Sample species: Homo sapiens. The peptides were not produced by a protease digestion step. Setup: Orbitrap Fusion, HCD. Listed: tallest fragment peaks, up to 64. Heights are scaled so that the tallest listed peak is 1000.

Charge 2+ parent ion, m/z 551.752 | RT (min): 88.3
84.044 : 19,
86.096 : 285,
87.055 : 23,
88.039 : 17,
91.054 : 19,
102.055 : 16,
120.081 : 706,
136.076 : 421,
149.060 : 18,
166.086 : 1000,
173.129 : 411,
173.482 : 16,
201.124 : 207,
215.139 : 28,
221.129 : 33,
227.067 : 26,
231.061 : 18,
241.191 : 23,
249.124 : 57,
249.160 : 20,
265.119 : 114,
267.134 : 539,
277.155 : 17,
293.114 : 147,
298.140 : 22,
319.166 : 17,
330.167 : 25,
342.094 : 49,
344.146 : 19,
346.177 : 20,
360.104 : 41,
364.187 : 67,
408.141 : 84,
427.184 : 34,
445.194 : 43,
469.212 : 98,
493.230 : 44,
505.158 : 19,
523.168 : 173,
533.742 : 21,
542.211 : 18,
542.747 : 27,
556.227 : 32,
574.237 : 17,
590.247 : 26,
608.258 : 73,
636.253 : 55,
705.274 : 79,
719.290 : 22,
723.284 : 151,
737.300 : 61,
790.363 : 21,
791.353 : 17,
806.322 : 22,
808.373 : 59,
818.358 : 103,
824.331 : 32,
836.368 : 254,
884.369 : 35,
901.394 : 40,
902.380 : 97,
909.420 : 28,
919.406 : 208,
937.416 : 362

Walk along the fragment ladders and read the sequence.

Charge 2+ and m/z 551.752 put the neutral mass of the precursor at 1101.489 Da.

Take water plus a proton (19.018) as the start and read the y series from the C-terminus:
y1 166.086: +147.068 = F
y2 267.134: +101.048 = T
y? 902.380: +635.246 = a gap of unknown composition
Remaining mass between the last y ion and MH+: 200.12 = a mass that would fit L/I + S, or T + V

b-ion series, N-terminus onward, starting at 1.007 (a proton):
b2 201.124: +200.117 = a mass that would fit L/I + S, or T + V
b3 364.187: +163.063 = Y
b4 493.230: +129.043 = E
b5 608.258: +115.028 = D
b6 723.284: +115.026 = D
b7 836.368: +113.084 = L/I
b8 937.416: +101.048 = T
End of the b ladder to MH+ - H2O: 147.07 = F

So far the sequence reads <200.117>YEDDLTF, with masses in place of the unread parts. Read L as L or I.

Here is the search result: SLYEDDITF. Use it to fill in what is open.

200.117: SL, 200.116 by calculation
Calculated mass 1101.487 Da; observed 1101.489 Da.

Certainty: 99%
Peaks accounted for: 166.09 (y1) | 267.13 (y2) | 902.38 (y7) | 201.12 (b2) | 364.19 (b3) | 493.23 (b4) | 608.26 (b5) | 723.28 (b6) | 836.37 (b7) | 937.42 (b8) | 249.12 (y2-H2O) | 884.37 (y7-H2O) | 346.18 (b3-H2O) | 590.25 (b5-H2O) | 705.27 (b6-H2O) | 818.36 (b7-H2O) | 919.41 (b8-H2O) | 173.13 (a2) | 808.37 (a7) | 909.42 (a8) | 542.75 (parent-H2O^2+) | 215.14 (int. IT) | 231.06 (int. DD) | 249.16 (int. LY-CO) | 265.12 (int. YE-CO) | 277.16 (int. LY) | 293.11 (int. YE) | 330.17 (int. DIT) | 342.09 (int. EDD-H2O) | 344.15 (int. DDI) | 360.10 (int. EDD) | 408.14 (int. YED) | 445.19 (int. DDIT) | 523.17 (int. YEDD) | 84.04 (imm E-H2O) | 86.10 (imm L/I) | 88.04 (imm D) | 102.06 (imm E) | 120.08 (imm F) | 136.08 (imm Y)